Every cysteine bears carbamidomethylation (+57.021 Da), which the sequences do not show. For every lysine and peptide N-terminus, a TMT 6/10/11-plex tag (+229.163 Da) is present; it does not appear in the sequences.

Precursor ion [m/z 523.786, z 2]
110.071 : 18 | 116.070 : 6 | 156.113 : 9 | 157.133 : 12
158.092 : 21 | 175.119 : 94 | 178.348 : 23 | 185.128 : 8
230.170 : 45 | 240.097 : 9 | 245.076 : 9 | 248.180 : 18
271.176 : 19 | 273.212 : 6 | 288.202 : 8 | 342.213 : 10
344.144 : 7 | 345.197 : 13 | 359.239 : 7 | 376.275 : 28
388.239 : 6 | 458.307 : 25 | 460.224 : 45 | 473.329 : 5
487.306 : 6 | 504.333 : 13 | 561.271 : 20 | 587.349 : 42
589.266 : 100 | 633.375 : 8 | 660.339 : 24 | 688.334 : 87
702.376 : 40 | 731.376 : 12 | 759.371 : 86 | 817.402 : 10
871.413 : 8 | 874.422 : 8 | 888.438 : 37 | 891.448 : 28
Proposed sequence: DDEVAIR - 99%
Share of listed intensity explained: 75%
Bonds covered: 6 of 6
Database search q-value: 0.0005
Protein match: NFX1-type zinc finger-containing protein 1 (ZNFX1, Q9P2E3)
Location: 1609-1615
Organism: Homo sapiens
Residues whose order the peaks leave open: none
Identified fragments: internal AI-CO 157.133; y1-NH3 158.092; y1 175.119; internal AI 185.128; whole tag 230.170; internal DE 245.076; y2-NH3 271.176; y2 288.202; y3-NH3 342.213; internal DEV 344.144; b1 345.197; y3 359.239; y4 458.307; b2 460.224; a3 561.271; y5 587.349; b3 589.266; a4 660.339; b4 688.334; y6 702.376; a5 731.376; b5 759.371

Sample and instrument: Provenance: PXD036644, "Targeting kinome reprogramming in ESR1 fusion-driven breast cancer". Species in the dataset: Homo sapiens and Mus musculus. Experimental condition: material: patient-derived xenograft tumor; clinical group: ER-positive breast cancer; fraction: 04. Digestion protease: trypsin. MS2 spectra: HCD, acquired on LTQ Orbitrap.